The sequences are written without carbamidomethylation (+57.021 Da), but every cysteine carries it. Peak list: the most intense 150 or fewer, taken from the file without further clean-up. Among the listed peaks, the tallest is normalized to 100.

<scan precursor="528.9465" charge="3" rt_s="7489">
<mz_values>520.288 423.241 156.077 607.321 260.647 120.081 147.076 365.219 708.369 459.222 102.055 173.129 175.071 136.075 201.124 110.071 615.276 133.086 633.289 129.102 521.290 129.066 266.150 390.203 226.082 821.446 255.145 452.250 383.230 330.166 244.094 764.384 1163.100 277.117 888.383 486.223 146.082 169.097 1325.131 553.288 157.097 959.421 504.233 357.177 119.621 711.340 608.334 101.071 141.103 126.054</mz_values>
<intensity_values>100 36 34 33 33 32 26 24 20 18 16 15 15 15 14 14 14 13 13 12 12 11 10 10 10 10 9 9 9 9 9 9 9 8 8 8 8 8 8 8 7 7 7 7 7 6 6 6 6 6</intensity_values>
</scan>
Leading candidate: SSSIEFLLTSPPAVH, high
Modifications: none; Precursor error: -1.2 ppm; Intensity explained: 69%; Bonds covered: 8 of 14; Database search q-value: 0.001; Source protein: Cytochrome c oxidase subunit 1 (COX1, P00401); Precursor neutral mass: 1583.818 Da; Cleavage: one end was not made by the enzyme
Fragment matches:
m/z 156.077: y1+
m/z 255.145: y2+
m/z 520.288: y5+
m/z 260.647: y5++
m/z 607.321: y6+
m/z 708.369: y7+
m/z 821.446: y8+
m/z 175.071: b2+
m/z 504.233: b5+
m/z 764.384: b7+
m/z 244.094: b3-H2O+
m/z 357.177: b4-H2O+
m/z 486.223: b5-H2O+
m/z 633.289: b6-H2O+
m/z 147.076: a2+
m/z 141.103: internal PA-CO
m/z 169.097: internal PA
m/z 173.129: internal SI-CO
m/z 201.124: internal SI
m/z 266.150: internal PPA
m/z 277.117: internal EF
m/z 330.166: internal SIE
m/z 365.219: internal PPAV
m/z 390.203: internal IEF
m/z 102.055: imm(E)
m/z 110.071: imm(H)
m/z 120.081: imm(F)
m/z 521.290: y5+ 13C

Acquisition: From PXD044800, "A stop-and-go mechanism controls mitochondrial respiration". The sample material stems from Saccharomyces cerevisiae. The study asks how assembly of respiratory complex IV and ATP synthase (complex V) is coordinated in yeast mitochondria, identifying the protein Mra1 as a brake on complex IV assembly. Mitochondria from wild-type and knockout yeast were analysed by complexome profiling (blue-native gel slices) and by differential label-free proteomics of triplicate mitochondrial preparations. Sample conditions: material: mitochondria. Protease: trypsin. Measured on Orbitrap Exploris 480.